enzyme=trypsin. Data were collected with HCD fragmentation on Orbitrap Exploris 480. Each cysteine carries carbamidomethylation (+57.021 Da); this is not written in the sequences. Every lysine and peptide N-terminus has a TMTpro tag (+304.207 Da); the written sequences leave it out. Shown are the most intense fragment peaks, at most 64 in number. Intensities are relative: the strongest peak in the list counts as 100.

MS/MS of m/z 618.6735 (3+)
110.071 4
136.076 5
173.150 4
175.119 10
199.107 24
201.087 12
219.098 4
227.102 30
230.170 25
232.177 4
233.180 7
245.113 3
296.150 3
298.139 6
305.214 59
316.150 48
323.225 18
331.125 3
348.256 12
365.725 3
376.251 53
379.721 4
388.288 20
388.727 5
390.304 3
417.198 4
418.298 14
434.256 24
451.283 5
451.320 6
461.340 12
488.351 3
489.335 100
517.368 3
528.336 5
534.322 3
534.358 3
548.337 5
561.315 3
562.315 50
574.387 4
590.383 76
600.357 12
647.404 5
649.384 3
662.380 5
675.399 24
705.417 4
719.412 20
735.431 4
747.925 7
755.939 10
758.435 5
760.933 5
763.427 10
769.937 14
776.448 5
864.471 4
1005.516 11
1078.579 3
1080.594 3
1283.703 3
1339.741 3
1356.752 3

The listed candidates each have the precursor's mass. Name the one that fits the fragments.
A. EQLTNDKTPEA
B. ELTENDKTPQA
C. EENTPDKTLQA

Answer: A
b and y ions with a match: 11 for A, 1 for B and 1 for C.

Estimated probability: 99%
Peak identities:
- y(2), 219.098
- y(3), 316.150
- y(4), 417.198
- y(7), 1078.579
- b(1), 434.256
- b(2), 562.315
- b(3), 675.399
- b(4), 776.448
- b(6), 1005.516
- b(7)²⁺, 719.412
- b(8)²⁺, 769.937
- y(2)-H2O, 201.087
- y(3)-H2O, 298.139
- b(4)-H2O, 758.435
- b(8)-H2O²⁺, 760.933
- a(2), 534.322
- a(3), 647.404
- internal TND, 331.125
- internal DKT, 649.384
- internal NDK, 662.380
- internal TNDK, 763.427
- intact tag, 305.214